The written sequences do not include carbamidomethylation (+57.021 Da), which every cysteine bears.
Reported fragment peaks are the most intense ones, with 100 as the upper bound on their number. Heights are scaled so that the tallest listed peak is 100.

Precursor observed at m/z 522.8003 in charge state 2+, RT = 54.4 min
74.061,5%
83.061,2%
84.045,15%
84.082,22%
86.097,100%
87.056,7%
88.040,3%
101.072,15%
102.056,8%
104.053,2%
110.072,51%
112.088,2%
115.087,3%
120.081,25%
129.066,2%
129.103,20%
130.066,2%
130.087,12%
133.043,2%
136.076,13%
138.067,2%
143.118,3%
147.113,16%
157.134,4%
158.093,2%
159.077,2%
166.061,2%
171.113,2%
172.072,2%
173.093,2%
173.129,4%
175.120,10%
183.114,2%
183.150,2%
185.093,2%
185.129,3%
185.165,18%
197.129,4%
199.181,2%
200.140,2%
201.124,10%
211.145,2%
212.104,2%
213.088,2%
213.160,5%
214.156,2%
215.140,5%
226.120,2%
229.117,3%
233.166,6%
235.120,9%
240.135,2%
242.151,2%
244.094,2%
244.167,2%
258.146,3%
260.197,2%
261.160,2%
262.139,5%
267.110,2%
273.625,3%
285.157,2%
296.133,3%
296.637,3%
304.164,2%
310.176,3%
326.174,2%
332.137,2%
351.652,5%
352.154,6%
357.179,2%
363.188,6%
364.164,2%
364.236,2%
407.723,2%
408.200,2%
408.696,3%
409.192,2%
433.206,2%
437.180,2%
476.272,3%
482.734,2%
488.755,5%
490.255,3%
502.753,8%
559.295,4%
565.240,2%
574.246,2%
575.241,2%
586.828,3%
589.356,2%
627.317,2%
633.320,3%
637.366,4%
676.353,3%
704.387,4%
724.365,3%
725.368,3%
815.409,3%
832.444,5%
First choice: VLQDLLSEK (99%)
Calculated mass: 1043.5863 Da | Precursor mass error: -0.2 ppm | Explained intensity: 45% | Bond coverage: 6 of 8 | Residues the ladder does not order: V1-L2, S7-E8
Peak identities:
y1 147.113
y3 363.188
y4 476.272
y5 589.356
y6 704.387
y7 832.444
b2 213.160
y1-H2O 129.103
y1-NH3 130.087
y2-H2O 258.146
y7-NH3 815.409
y7-H2O^2 407.723
a2 185.165
internal-LQD 357.179
imm. E-H2O 84.045
imm. K-NH3 84.082
imm. L/I 86.097
imm. D 88.040
imm. Q 101.072
imm. E 102.056

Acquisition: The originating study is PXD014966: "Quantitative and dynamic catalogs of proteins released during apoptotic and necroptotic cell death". The sample was sourced from Homo sapiens. Experimental condition: treatment: vehicle (DMSO); time: 7 h; method: label-free. Proteins were proteolysed with trypsin. MS2 fragmentation method: HCD.